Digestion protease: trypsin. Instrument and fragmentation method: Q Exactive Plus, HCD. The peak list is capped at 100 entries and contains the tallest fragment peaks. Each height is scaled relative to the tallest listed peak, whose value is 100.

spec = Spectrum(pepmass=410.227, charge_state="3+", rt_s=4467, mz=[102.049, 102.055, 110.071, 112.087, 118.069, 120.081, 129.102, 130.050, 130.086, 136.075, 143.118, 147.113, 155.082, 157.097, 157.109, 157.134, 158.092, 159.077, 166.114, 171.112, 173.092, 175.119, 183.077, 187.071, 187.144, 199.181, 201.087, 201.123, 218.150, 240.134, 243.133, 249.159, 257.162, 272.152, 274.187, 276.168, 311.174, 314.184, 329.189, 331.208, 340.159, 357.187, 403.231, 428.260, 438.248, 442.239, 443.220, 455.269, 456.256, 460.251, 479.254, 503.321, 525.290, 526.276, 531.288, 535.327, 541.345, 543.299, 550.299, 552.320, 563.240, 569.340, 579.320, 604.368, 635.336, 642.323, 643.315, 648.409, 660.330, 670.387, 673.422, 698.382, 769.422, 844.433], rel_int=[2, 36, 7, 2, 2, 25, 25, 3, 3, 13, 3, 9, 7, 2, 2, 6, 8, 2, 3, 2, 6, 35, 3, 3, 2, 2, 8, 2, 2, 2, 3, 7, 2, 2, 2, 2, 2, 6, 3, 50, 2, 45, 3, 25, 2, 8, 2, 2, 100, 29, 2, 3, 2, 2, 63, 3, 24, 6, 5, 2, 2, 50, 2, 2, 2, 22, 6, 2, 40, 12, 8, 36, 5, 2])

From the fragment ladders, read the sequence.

The uncharged mass of the precursor at m/z 410.227 (3+) is 1227.659 Da.

y ladder as read from the C-terminus, with water plus a proton (19.018) as the base:
y1 175.119: +156.101 = R
y2 274.187: +99.068 = V
y3 331.208: +57.021 = G
y4 460.251: +129.043 = E
y5 531.288: +71.037 = A
y6 660.330: +129.042 = E
Difference between MH+ and the last y ion: 568.34 = a gap, not read here

From the N-terminus, the b series, with one proton (1.007) as its origin:
b ion 357.187: +356.180 = a gap, not read here
b ion 456.256: +99.069 = V
b ion 569.340: +113.084 = L/I
b ion 698.382: +129.042 = E
b ion 769.422: +71.040 = A

These steps get as far as [356.180]VLEAEGVR, leaving the gaps open. L is written for L/I.

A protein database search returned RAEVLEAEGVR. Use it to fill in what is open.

RAE weighs 356.181, for the gap of 356.180.
Whole peptide: calculated 1227.657 Da, measured 1227.659.

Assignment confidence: 99%
Peak labels:
| m/z | ion |
|---|---|
| 456.256 | b4 |
| 531.288 | y5 |
| 569.340 | b5 |
| 331.208 | y3 |
| 357.187 | b3 |
| 660.330 | y6 |
| 102.055 | imm. E |
| 698.382 | b6 |
| 175.119 | y1 |
| 460.251 | y4 |
| 129.102 | internal GV-28 |
| 428.260 | a4 |
| 541.345 | a5 |
| 642.323 | y6-18 |
| 670.387 | a6 |
| 442.239 | y4-18 |
| 158.092 | y1-17 |
| 201.087 | internal AE |
| 173.092 | internal AE-28 |
| 314.184 | y3-17 |
| 769.422 | b7 |
| 183.077 | internal AE-18 |
| 187.071 | internal EG |
| 243.133 | internal LE |
| 329.189 | a3 |
| 257.162 | y2-17 |
| 112.087 | imm. R-17 |
| 274.187 | y2 |
| 157.097 | internal GV |
| 276.168 | b5-18^2 |
| 159.077 | internal EG-28 |
| 443.220 | y4-17 |
| 438.248 | b4-18 |
| 340.159 | b3-17 |
| 157.109 | y1-18 |